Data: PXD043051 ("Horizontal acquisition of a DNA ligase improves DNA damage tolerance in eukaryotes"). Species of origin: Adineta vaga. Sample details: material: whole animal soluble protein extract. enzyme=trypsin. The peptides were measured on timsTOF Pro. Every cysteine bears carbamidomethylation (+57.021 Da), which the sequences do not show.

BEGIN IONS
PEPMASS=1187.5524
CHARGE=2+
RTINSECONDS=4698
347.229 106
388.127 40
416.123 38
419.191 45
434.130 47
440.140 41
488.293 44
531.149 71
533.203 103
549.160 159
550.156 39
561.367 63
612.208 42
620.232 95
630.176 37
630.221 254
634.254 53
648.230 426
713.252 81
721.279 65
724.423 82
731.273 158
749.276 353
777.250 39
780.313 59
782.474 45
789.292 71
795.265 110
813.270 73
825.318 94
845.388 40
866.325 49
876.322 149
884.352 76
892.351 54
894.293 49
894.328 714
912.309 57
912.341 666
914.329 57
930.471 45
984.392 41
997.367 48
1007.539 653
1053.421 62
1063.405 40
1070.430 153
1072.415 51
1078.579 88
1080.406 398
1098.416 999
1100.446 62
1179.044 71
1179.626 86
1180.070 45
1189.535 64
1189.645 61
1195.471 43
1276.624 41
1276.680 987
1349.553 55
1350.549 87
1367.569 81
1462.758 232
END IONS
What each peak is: 347.229 y3; 416.123 b4-H2O; 434.130 b4; 531.149 b5-H2O; 549.160 b5; 620.232 a6; 630.221 b6-H2O; 648.230 b6; 721.279 a7; 724.423 y6; 731.273 b7-H2O; 749.276 b7; 894.328 b8-H2O; 912.341 b8; 1007.539 y9; 1070.430 a9; 1078.579 y10; 1080.406 b9-H2O; 1098.416 b9; 1179.044 p-NH3 2+; 1179.626 y11; 1195.471 b10; 1276.680 y12; 1349.553 b12-H2O; 1350.549 b12-H2O M+1; 1367.569 b12; 1462.758 y13
Matches:
#1 DGTCDVTYWPTAPGEYTITVK 99%
Modified residues: only the fixed ones
Calculated monoisotopic mass: 2373.0835 Da
Error: +2.8 ppm
Bonds covered: 11 of 20
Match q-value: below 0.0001
Order not shown by the fragments: D1-C4, P13-E15, Y16-I18, T19-K21